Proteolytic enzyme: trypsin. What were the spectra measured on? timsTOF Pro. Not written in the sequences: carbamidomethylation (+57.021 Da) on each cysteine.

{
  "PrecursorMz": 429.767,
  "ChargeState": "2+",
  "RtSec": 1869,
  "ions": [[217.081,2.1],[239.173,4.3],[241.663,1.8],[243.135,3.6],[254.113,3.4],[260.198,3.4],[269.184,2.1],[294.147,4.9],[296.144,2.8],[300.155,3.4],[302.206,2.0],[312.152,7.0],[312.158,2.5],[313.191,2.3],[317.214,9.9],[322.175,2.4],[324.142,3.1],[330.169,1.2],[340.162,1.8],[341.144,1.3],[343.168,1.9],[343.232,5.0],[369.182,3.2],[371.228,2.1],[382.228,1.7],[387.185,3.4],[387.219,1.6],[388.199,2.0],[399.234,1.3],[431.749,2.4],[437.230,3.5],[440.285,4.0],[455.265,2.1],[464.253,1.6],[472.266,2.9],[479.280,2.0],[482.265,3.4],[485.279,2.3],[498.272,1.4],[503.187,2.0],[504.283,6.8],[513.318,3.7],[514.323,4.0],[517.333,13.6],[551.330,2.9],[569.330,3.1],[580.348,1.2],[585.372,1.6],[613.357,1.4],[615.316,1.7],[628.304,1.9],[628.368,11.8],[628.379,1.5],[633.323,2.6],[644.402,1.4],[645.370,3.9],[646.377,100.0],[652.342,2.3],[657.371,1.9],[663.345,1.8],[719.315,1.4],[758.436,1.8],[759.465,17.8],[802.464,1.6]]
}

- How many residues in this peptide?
  It has 8 residues.

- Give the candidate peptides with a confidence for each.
  VLESIGLK (confidence 0.98)

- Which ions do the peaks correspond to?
  260.198  y2
317.214  y3
517.333  y5
646.377  y6
759.465  y7
628.368  y6-18
371.228  y7-18(2+)
217.081  ES internal
243.135  LE internal
312.158  LES-18 internal
330.169  LES internal
387.185  ESIG internal

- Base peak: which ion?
  The peak at m/z 646.377 is the ion y6, which here means the last 6 residues (ESIGLK), charge 1+.

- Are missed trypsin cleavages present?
  It has none.

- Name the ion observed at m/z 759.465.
  The peak at m/z 759.465 is y7: the last 7 residues (LESIGLK), charge 1+.